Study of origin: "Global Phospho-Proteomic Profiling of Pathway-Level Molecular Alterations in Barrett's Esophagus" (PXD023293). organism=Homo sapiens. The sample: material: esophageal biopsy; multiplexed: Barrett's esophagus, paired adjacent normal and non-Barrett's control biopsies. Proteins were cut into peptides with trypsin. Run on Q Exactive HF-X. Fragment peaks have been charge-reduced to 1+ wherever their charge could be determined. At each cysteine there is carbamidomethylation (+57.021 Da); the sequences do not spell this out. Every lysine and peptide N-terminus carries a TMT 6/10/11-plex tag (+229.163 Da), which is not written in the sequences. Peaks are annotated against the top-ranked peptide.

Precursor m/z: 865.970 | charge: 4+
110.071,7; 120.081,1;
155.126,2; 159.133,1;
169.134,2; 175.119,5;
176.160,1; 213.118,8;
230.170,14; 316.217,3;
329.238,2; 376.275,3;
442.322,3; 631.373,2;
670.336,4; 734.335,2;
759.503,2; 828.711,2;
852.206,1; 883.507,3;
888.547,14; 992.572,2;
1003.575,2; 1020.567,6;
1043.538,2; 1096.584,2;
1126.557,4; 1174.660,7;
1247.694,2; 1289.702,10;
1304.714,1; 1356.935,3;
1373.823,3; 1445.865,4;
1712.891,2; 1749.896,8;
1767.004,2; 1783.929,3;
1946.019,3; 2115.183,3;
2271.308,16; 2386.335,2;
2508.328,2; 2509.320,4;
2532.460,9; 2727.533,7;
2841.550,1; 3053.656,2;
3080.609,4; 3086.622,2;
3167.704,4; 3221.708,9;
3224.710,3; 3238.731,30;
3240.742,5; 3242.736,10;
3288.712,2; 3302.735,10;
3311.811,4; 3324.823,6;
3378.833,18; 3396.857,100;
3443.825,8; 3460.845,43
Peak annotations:
- y1, 175.119
- y4, 759.503
- y5, 888.547
- y6, 1003.575
- y12, 2271.308
- y13, 2386.335
- y16, 2727.533
- b4, 734.335
- y19-CH4SO, 3053.656
- b4-CH4SO, 670.336
- b8-CH4SO, 1126.557
- b15-CH4SO, 2509.320
- a1, 316.217
- p, 3460.845
- imm(F), 120.081
- whole tag, 230.170
Leading candidate: NM(+15.99)QDLVEDFKNKYEDEINKR
ID confidence: 90%
Not ruled out: none found
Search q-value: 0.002 | From protein: Keratin, type II cytoskeletal 5 (KRT5, P13647) | Species: Homo sapiens | Neutral mass: 3459.851 Da | Order taken from the database: N1-D4, L5-E7, F9-E14, I17-K19